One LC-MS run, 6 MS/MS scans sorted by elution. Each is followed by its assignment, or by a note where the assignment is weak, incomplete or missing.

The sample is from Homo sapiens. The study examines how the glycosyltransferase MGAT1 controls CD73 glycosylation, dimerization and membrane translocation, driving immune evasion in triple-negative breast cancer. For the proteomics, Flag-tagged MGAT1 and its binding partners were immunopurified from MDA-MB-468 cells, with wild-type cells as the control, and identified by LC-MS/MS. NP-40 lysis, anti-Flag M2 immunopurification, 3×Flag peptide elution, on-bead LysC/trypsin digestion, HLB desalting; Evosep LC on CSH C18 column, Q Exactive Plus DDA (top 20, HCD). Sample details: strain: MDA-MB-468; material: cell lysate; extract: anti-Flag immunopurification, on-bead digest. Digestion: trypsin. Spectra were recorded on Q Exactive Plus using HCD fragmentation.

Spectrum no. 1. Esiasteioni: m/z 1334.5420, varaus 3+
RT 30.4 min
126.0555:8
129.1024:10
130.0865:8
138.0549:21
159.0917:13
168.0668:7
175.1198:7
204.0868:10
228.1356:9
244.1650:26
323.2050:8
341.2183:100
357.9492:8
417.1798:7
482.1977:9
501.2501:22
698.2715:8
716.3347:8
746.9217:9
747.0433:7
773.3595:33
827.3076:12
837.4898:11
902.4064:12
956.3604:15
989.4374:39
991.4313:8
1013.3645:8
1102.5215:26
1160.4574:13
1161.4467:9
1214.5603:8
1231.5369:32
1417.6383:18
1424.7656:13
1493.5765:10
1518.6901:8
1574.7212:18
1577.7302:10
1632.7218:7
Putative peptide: GEGTHSEEEGFAM(+15.99)DEEDSDGELNTWELSEGTNC(+57.02)PPK at M+2
Confidence in the match: confident
Theoretical neutral mass: 3998.5854 Da
Protein's organism: Homo sapiens
Observed mass: 4000.604 Da (M+2 peak)
Annotation: {"129.1024": "y1-H2O", "130.0865": "y1-NH3", "159.0917": "W immonium", "228.1356": "int(LN)", "244.1650": "y2", "323.2050": "y3-H2O", "341.2183": "y3", "417.1798": "int(TWE)", "482.1977": "b5", "501.2501": "y4", "698.2715": "b7", "716.3347": "y6", "773.3595": "y7", "827.3076": "b8", "902.4064": "y8", "956.3604": "b9", "989.4374": "y9", "1013.3645": "b10", "1102.5215": "y10", "1160.4574": "b11", "1417.6383": "y12", "1518.6901": "y13", "1632.7218": "y14"}

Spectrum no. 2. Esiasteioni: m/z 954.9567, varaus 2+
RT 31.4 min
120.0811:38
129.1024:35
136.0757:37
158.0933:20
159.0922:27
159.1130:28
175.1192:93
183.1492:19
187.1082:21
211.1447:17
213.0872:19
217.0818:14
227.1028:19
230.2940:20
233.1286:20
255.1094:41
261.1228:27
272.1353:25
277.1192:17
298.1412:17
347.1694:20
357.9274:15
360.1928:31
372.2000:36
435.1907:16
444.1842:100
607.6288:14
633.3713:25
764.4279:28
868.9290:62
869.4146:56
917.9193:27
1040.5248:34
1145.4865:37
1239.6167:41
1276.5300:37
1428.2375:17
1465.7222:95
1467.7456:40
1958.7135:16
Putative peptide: DRD(+57.02)PEAQFEMPYVVR
Confidence in the match: tentative
Other candidates: (+57.02)-DRDPEAQFEMPYVVR, doubtful
Positional isomers that this scan does not fully resolve.
Observed mass: 1907.899 Da
Annotation (top candidate): {"120.0811": "F immonium", "136.0757": "Y immonium", "158.0933": "y1-NH3", "175.1192": "y1", "227.1028": "int(PE)", "233.1286": "int(PY-CO)", "255.1094": "b2-NH3", "261.1228": "int(PY)", "272.1353": "b2", "277.1192": "int(FE)", "298.1412": "int(PEA)", "347.1694": "int(AQF)", "360.1928": "int(PYV)", "435.1907": "b7++", "444.1842": "b3", "633.3713": "y5", "1040.5248": "y8", "1145.4865": "b9", "1239.6167": "y10", "1276.5300": "b10", "1465.7222": "y12"}

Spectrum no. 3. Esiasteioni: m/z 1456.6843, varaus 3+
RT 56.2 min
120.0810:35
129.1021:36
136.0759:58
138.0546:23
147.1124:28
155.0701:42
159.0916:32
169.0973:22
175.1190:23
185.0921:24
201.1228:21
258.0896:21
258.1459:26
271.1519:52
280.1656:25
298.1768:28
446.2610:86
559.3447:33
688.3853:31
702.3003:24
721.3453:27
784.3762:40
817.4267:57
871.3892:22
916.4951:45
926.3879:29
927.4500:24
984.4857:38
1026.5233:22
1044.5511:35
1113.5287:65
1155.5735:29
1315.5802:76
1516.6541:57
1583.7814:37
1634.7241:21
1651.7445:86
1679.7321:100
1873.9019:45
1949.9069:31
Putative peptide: RNPSNQSSLESDSNYPSISTSEIGDTEDALQQVEEIGLEK at M+1
Confidence in the match: fairly confident
Theoretical neutral mass: 4366.0208 Da
Protein's organism: Homo sapiens
Observed mass: 4367.031 Da (M+1 peak)
Annotation: {"129.1021": "y1-H2O", "136.0759": "Y immonium", "147.1124": "y1", "185.0921": "int(PS)", "201.1228": "int(SL)", "258.1459": "y2-H2O", "271.1519": "b2", "280.1656": "int(PSI-H2O)", "298.1768": "int(PSI)", "446.2610": "y4", "559.3447": "y5", "688.3853": "y6", "784.3762": "b7", "817.4267": "y7", "871.3892": "b8", "916.4951": "y8", "984.4857": "b9", "1044.5511": "y9", "1113.5287": "b10", "1155.5735": "y10-NH3", "1315.5802": "b12", "1516.6541": "b14", "1583.7814": "y14-NH3", "1679.7321": "b15", "1873.9019": "y17"}

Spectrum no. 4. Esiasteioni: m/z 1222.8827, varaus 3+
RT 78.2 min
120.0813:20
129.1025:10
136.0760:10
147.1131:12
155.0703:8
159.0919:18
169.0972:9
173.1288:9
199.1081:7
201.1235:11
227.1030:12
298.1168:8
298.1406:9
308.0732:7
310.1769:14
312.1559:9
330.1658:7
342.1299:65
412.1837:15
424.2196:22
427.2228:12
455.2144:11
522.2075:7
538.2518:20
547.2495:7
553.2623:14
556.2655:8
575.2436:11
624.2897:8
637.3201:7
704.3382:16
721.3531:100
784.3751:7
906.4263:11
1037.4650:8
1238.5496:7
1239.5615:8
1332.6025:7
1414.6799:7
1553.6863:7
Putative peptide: VSLTC(+57.02)M(+15.99)ITDFFPEDITVEWQW(+31.99)NGQPAENYK
Confidence in the match: doubtful
Observed mass: 3665.626 Da
Annotation: {"120.0813": "F immonium", "129.1025": "y1-H2O", "136.0760": "Y immonium", "147.1131": "y1", "159.0919": "W immonium", "169.0972": "b2-H2O", "173.1288": "int(SL-CO)", "199.1081": "int(PE-CO)", "201.1235": "int(SL)", "227.1030": "int(PE)", "298.1406": "int(PAE)", "308.0732": "int(C(+57.02)M(+15.99))", "310.1769": "y2", "312.1559": "int(ITD-H2O)", "330.1658": "int(ITD)", "342.1299": "int(PED)", "412.1837": "int(PAEN)", "424.2196": "y3", "455.2144": "int(PEDI)", "522.2075": "int(LTC(+57.02)M(+15.99))", "553.2623": "y4", "556.2655": "int(PEDIT)", "575.2436": "int(PAENY)", "721.3531": "y6", "906.4263": "y8", "1037.4650": "b9", "1238.5496": "y10", "1239.5615": "y10 isotope", "1553.6863": "y25++"}

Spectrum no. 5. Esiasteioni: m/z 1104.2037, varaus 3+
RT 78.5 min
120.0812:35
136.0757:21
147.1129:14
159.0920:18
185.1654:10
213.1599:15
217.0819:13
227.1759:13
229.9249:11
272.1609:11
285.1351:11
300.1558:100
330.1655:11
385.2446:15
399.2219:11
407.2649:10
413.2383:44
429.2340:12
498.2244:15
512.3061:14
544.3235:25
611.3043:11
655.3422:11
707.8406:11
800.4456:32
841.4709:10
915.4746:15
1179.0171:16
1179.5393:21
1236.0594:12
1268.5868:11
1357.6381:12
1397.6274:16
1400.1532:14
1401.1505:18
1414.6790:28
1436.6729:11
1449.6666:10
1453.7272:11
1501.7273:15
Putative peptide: ADIIVSELLGSFADNELSPEC(+57.02)LDGAQHFLK, carrying a sodium ion in place of a proton (+21.982 Da) at an undetermined site
Confidence in the match: tentative
Observed mass: 3309.589 Da
Annotation: {"120.0812": "F immonium", "147.1129": "y1", "185.1654": "int(IV-CO)", "213.1599": "int(IV)", "217.0819": "int(SE)", "227.1759": "int(II)", "272.1609": "a3", "285.1351": "int(HF)", "300.1558": "b3", "330.1655": "int(SEL)", "385.2446": "a4", "407.2649": "y3", "413.2383": "b4", "429.2340": "int(IVSE)", "512.3061": "b5", "544.3235": "y4", "707.8406": "y12++", "800.4456": "y7", "841.4709": "b8", "915.4746": "y8", "1179.0171": "y21++", "1397.6274": "y12-NH3", "1400.1532": "y25++", "1414.6790": "y12", "1449.6666": "y26++", "1453.7272": "b14", "1501.7273": "y13"}

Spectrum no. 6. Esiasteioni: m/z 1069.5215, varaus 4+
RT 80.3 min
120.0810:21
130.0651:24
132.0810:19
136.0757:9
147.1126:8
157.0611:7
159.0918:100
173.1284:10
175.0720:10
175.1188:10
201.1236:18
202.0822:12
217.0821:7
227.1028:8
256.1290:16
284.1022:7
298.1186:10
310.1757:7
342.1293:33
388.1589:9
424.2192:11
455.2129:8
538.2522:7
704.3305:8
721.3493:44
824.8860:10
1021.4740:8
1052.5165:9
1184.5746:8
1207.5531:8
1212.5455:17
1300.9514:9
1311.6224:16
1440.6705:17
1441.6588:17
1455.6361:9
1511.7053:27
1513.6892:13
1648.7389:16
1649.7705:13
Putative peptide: SSVTDSFSSLVNRPTLGQFTEEEIHAEVC(+57.02)YAEC(+57.02)LLQR at M+2
Confidence in the match: tentative
Other candidates: SSVTDSFSSLVN(+0.98)RPTLGQFTEEEIHAEVC(+57.02)YAEC(+57.02)LLQR at M+1, doubtful
The extra dalton could be deamidation or an isotope peak.
Observed mass: 4274.057 Da (M+2 peak)
Annotation (top candidate): {"120.0810": "F immonium", "136.0757": "Y immonium", "157.0611": "b2-H2O", "175.0720": "b2", "175.1188": "y1", "256.1290": "b3-H2O", "824.8860": "y13++", "1052.5165": "y8", "1207.5531": "b12-NH3", "1212.5455": "y9", "1311.6224": "y10", "1440.6705": "y11", "1511.7053": "y12", "1648.7389": "y13"}